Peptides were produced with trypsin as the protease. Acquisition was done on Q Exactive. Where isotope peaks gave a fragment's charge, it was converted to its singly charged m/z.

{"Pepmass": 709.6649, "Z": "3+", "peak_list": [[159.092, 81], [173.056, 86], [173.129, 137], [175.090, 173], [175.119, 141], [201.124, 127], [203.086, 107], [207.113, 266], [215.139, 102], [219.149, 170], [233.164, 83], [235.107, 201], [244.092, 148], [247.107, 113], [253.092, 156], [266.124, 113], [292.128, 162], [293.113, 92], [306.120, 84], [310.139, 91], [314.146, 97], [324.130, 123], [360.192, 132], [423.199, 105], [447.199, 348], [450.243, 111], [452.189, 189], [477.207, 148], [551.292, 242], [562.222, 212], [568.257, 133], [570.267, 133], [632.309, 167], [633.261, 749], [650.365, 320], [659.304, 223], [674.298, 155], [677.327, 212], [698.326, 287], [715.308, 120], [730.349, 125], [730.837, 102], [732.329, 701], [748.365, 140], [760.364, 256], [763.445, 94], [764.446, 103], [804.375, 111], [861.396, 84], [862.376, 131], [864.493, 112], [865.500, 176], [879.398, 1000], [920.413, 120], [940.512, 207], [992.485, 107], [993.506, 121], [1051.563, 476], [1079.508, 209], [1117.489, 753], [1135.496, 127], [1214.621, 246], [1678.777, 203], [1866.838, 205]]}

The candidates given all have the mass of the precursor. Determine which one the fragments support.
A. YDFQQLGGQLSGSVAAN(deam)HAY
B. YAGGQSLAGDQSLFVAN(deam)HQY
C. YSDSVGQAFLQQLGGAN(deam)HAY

Result: B, YAGGQSLAGDQSLFVAN(deam)HQY. Tally of matched b and y ions: 0 for A, 15 for B and 1 for C.

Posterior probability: 0.99
Peak annotations:
- internal GD, 173.06
- internal SL-CO, 173.13
- internal SL, 201.12
- a2, 207.11
- b2, 235.11
- internal DQ, 244.09
- internal N(deam)H, 253.09
- internal HQ, 266.12
- b3, 292.13
- y2-NH3, 293.11
- y2, 310.14
- internal AGGQ, 314.15
- internal AN(deam)H, 324.13
- internal VAN(deam)H, 423.20
- y3, 447.20
- internal AN(deam)HQ, 452.19
- b5, 477.21
- y4, 562.22
- y5, 633.26
- b7-H2O, 659.30
- b7, 677.33
- y6-NH3, 715.31
- b8-H2O, 730.35
- y6, 732.33
- b8, 748.37
- y7-NH3, 862.38
- y7, 879.40
- b10, 920.41
- y8, 992.49
- y9, 1079.51
- b12-H2O, 1117.49
- b12, 1135.50